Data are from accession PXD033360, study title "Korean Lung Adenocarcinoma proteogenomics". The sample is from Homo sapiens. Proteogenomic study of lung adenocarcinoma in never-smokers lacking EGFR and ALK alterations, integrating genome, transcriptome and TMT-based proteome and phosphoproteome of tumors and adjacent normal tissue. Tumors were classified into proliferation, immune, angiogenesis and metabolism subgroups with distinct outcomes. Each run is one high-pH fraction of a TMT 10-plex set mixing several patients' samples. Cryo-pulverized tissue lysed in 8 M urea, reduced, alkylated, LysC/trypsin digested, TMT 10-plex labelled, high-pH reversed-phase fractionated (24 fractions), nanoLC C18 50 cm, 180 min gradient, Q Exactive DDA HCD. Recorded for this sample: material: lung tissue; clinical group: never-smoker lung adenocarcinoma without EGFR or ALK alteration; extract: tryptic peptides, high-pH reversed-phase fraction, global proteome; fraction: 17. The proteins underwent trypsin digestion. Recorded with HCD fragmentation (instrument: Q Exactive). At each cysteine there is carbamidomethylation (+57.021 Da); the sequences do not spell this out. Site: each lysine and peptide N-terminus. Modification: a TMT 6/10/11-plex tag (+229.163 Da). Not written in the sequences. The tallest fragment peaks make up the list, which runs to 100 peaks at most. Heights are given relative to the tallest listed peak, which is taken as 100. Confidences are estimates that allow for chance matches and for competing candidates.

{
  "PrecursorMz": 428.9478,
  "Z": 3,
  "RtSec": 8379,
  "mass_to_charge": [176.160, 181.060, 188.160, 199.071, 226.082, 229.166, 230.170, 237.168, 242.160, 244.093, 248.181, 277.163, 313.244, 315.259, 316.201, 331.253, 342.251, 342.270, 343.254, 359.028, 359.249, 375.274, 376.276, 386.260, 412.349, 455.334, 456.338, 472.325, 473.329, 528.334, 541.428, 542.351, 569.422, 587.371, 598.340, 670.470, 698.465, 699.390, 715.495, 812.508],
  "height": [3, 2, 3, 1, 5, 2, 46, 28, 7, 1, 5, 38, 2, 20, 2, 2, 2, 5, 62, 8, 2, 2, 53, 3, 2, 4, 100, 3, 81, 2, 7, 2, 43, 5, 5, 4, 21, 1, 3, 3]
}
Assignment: LLLENPK
P(correct): 60%
Alternatives: ILIENPK [35%]
Fragment assignments for the leading candidate: b2+ at 456.338, y2+ at 473.329, b1+ at 343.254, y1+ at 376.276, whole tag at 230.170, b3+ at 569.422, y2++ at 237.168, b4+ at 698.465, a1+ at 315.259, a3+ at 541.428, y3+ at 587.371, int EN-H2O at 226.082, a4+ at 670.470, b5+ at 812.508, y1-NH3+ at 359.249, int EN at 244.093, y4-NH3+ at 699.390